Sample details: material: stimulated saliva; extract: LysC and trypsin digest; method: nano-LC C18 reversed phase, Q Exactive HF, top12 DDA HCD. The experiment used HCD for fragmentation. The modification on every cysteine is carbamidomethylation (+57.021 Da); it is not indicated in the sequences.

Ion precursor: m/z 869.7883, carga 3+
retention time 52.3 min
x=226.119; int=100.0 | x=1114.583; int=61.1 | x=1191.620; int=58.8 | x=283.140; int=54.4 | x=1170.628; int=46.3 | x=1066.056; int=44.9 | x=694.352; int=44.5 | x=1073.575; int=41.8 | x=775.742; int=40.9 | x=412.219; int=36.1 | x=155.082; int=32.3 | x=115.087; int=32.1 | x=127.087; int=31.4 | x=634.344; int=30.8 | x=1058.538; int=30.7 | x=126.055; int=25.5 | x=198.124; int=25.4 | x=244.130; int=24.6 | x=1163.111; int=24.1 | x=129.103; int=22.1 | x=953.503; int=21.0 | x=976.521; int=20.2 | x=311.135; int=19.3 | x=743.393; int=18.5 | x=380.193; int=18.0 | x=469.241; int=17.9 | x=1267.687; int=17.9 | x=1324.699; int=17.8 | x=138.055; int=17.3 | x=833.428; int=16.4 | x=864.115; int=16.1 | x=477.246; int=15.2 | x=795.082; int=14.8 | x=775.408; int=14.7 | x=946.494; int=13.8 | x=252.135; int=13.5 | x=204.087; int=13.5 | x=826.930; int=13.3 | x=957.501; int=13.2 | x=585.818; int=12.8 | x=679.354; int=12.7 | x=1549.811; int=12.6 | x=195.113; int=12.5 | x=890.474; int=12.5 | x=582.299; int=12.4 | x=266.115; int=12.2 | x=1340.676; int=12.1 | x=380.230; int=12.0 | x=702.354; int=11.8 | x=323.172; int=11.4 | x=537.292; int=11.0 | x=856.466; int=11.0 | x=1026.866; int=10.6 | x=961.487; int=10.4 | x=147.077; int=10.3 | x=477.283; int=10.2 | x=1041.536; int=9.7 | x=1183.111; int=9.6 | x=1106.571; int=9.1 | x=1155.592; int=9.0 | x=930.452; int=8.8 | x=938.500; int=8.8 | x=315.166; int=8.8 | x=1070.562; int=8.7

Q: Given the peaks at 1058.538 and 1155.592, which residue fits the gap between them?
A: Gap: 97.054 | Match: proline (P) | Residue mass: 97.053

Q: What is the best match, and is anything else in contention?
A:
- PQGPPPQGGNKPQGPPPPGKPQGPPAQ, secure

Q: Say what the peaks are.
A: 147.077 (y(1)), 315.166 (y(3)), 412.219 (y(4)), 469.241 (y(5)), 694.352 (y(7)), 976.521 (y(10)), 1073.575 (y(11)), 537.292 (y(11)++), 1170.628 (y(12)), 585.818 (y(12)++), 1267.687 (y(13)), 634.344 (y(13)++), 1324.699 (y(14)), 1549.811 (y(16)), 775.408 (y(16)++), 953.503 (y(20)++), 1066.056 (y(22)++), 1114.583 (y(23)++), 1163.111 (y(24)++), 775.742 (y(24)+++), 1191.620 (y(25)++), 226.119 (b(2)), 283.140 (b(3)), 380.193 (b(4)), 477.246 (b(5)), 702.354 (b(7)), 930.452 (b(10)), 1058.538 (b(11)), 1155.592 (b(12)), 1340.676 (b(14)), 957.501 (b(20)++), 1183.111 (y(25)-NH3++), 266.115 (b(3)-NH3), 198.124 (a(2)), 864.115 (parent-NH3+++), 127.087 (internal-GP-CO), 155.082 (internal-GP), 195.113 (internal-PP), 252.135 (internal-GPP), 323.172 (internal-PPQ), 380.230 (internal-PPGK), 477.283 (internal-PPPGK), 582.299 (internal-PQGGNK)